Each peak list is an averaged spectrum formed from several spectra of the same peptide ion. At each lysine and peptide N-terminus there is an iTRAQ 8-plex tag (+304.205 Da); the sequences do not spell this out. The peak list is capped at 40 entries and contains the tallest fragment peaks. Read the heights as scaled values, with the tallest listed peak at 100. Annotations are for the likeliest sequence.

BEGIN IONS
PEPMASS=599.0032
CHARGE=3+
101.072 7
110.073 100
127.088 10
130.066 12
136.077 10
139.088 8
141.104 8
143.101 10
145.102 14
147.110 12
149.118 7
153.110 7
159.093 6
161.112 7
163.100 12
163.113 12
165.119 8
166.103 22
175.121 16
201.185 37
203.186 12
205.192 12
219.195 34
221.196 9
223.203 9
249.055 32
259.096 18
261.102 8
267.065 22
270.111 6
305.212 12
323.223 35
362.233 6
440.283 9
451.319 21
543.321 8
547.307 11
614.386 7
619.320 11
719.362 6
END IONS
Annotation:
y1	175.121
y5	547.307
y7	719.362
b2	543.321
immonium H	110.073
whole tag	305.212
Plausible peptides:
1) THLLHAVGN(+0.98)GIMAR - 90%
Modifications: deamidation on N9
Elemental formula: C71[13C]7H131N24[15N]O21S
Bond coverage: 4 of 13
Source protein: Chromosomal replication initiator protein DnaA (dnaA, P03004)
Position in protein: 179-192
Taxon: Escherichia coli

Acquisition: Sample origin: Escherichia coli. Fragmentation by HCD.